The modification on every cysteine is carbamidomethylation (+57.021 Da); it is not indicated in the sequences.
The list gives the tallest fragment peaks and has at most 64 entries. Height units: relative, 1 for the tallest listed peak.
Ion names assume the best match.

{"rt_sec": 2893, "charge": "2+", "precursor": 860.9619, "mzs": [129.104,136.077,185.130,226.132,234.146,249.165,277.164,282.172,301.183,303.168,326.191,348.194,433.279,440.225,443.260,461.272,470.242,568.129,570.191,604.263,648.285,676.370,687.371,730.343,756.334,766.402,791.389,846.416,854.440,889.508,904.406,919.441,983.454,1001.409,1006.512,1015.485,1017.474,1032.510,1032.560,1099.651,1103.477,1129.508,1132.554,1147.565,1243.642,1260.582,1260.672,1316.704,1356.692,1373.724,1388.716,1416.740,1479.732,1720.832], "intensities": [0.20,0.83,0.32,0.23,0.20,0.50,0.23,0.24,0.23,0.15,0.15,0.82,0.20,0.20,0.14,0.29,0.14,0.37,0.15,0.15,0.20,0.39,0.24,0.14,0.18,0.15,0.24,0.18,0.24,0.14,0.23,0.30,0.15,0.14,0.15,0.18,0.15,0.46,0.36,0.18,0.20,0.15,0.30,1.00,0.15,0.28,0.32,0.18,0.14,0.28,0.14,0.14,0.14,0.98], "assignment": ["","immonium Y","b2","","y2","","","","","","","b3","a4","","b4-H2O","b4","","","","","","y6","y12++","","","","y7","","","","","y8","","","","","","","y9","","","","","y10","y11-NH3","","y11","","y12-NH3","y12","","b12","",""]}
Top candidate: AIYILDLQDRNTASK (high, 99%)
PTMs: none; Elemental formula: C75H125N21O25; Precursor mass error: -3.7 ppm; Matched intensity: 44%; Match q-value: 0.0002; Taxon: Mus musculus; Precursor neutral mass: 1719.909 Da; Order taken from the database: A1-I2, R10-T12, S14-K15

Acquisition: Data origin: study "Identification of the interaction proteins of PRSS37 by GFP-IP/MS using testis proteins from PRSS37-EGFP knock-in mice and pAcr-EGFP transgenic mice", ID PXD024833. Organism(s): Mus musculus. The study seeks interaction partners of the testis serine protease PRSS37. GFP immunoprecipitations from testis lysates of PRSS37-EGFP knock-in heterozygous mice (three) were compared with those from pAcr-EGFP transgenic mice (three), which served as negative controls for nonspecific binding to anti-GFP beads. Sample details: material: testis; genotype: pAcr-EGFP transgenic; extract: anti-GFP immunoprecipitation. Digested with trypsin. The mass spectrometer was TripleTOF 5600.